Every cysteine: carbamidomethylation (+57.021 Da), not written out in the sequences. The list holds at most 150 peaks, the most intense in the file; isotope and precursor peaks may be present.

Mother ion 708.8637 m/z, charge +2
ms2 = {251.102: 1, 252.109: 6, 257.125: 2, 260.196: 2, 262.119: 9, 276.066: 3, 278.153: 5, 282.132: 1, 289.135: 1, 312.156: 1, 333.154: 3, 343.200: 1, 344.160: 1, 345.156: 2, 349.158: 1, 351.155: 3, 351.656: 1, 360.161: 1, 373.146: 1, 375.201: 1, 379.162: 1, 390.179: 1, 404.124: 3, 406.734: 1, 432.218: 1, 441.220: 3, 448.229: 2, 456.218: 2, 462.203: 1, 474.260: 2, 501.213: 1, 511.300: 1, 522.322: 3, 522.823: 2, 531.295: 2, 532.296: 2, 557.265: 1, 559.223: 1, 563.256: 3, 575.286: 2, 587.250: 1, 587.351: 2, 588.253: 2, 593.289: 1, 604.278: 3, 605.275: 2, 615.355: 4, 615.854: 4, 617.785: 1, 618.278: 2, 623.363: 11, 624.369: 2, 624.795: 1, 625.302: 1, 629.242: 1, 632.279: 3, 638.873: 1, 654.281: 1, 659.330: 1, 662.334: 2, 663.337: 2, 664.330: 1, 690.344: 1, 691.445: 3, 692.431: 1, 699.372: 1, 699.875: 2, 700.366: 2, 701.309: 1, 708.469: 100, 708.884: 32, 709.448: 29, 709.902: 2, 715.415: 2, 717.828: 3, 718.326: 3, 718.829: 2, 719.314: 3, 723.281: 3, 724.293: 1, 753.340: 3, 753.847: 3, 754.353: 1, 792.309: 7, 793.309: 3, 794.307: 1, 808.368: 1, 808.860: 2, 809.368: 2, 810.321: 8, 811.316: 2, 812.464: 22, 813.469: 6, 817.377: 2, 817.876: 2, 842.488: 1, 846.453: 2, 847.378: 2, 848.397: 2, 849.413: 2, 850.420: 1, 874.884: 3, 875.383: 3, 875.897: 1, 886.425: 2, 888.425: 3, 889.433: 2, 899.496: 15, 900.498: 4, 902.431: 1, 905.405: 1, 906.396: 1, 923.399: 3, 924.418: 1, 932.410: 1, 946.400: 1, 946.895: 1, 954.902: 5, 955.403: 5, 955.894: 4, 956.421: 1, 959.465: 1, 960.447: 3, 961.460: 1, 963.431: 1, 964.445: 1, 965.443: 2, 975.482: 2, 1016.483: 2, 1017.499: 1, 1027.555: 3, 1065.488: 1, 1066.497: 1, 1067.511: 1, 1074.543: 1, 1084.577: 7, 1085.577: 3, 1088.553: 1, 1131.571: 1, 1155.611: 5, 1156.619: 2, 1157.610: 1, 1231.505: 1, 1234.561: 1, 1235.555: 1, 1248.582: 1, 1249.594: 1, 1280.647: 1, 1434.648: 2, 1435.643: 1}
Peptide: FNAGQSPGALVEAR - 0.99
Modifications: none | Chemical formula: C61H97N19O20 | Calculated monoisotopic mass: 1415.7157 Da | Precursor mass error: -2.0 ppm | Cleavages seen: 8 of 13 | From protein: Lantibiotic modification protein (MXAN_2857, Q1D8F5) | Residues: 268-281 | Observed mass: 1415.713 Da | Order not shown by the fragments: F1-N2, G8-A9, L10-V11, E12-R14
Fragment annotation:
- 375.201: y3
- 587.351: y5
- 715.415: y7
- 812.464: y8
- 406.734: y8++
- 899.496: y9
- 1027.555: y10
- 1084.577: y11
- 1155.611: y12
- 262.119: b2
- 333.154: b3
- 390.179: b4
- 373.146: b4-NH3
- 501.213: b5-NH3
- 257.125: int AGQ
- 344.160: int AGQS
- 813.469: y8 isotope
- 900.498: y9 isotope
- 1085.577: y11 isotope
- 1156.619: y12 isotope

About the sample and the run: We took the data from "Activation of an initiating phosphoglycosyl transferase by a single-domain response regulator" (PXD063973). This sample is of Myxococcus xanthus DK 1622 origin. The sample: strain: DK1622 background; material: cells. Proteolysis: trypsin. For these measurements the instrument was Orbitrap Exploris 480 and fragmentation was done by HCD.